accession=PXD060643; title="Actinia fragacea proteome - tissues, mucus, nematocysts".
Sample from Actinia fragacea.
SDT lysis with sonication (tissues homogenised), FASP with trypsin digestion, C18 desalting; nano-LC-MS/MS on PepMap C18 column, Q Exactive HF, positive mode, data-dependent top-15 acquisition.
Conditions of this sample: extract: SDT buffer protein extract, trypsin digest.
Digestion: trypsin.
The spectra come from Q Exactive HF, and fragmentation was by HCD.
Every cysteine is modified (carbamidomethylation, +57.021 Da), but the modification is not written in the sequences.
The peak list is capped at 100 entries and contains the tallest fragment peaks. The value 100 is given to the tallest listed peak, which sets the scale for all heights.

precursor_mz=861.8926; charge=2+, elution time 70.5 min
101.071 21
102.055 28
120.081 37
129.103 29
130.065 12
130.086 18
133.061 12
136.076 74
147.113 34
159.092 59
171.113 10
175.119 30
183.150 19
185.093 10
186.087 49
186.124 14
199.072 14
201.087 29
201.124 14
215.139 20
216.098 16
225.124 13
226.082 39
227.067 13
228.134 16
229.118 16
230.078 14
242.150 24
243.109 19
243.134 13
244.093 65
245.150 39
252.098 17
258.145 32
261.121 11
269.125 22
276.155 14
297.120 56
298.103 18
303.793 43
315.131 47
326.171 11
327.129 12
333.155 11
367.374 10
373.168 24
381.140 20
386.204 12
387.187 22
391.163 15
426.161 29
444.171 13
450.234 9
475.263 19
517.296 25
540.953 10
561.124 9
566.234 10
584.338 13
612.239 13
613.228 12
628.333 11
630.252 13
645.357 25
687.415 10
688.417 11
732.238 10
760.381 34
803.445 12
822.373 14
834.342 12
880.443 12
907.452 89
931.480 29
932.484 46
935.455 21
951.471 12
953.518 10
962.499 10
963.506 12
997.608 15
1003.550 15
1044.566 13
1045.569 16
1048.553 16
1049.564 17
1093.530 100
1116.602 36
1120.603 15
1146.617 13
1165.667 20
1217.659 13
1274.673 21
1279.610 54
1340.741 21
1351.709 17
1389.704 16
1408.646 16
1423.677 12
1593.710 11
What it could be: none found
Neutral mass: 1721.771 Da